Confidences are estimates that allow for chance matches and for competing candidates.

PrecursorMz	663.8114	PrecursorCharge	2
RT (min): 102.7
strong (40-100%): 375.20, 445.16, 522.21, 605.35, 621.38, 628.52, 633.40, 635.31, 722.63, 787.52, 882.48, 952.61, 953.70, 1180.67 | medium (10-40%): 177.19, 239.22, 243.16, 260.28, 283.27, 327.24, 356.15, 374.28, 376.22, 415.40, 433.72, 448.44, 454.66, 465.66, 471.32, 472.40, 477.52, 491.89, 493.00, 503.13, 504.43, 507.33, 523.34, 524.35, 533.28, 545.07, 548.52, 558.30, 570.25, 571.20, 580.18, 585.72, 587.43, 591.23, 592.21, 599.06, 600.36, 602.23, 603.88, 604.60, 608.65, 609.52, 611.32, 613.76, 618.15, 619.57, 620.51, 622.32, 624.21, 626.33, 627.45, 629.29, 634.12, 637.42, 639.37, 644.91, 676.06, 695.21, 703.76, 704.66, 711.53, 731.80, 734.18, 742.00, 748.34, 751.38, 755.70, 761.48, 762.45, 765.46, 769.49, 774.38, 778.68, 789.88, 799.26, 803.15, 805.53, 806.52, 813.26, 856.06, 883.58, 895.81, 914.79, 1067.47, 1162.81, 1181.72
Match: (carb)-GSWAC(cam)SIFDLK
Conf.: 0.85
PTMs: carbamylation on the N-terminus and carbamidomethylation on C5 | Elemental formula: C59H87N15O18S | Monoisotopic mass: 1325.6074 Da | Cleavages seen: 8 of 10 | Protein's organism: Homo sapiens | Neutral mass: 1325.608 Da
Assigned peaks:
260.28 y2
356.15 b3-18
374.28 b3
375.20 y3
376.22 y3+i
445.16 b4
477.52 y8(2+)
504.43 y4-18
522.21 y4
523.34 y4+i
605.35 b5
635.31 y5
722.63 y6
787.52 b7-18
805.53 b7
806.52 b7+i
882.48 y7
883.58 y7+i
952.61 b8
1067.47 b9
1180.67 b10
1181.72 b10+i

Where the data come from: The sample was obtained from Homo sapiens. Sample conditions: strain: 38HK (HPV38 E6/E7-transformed keratinocytes); material: nuclear protein extract; extract: tandem affinity purification (IgG then calmodulin). Protease: trypsin. Instrument = LTQ Orbitrap Elite; fragmentation = CID. Fragment tolerance: 0.5 m/z.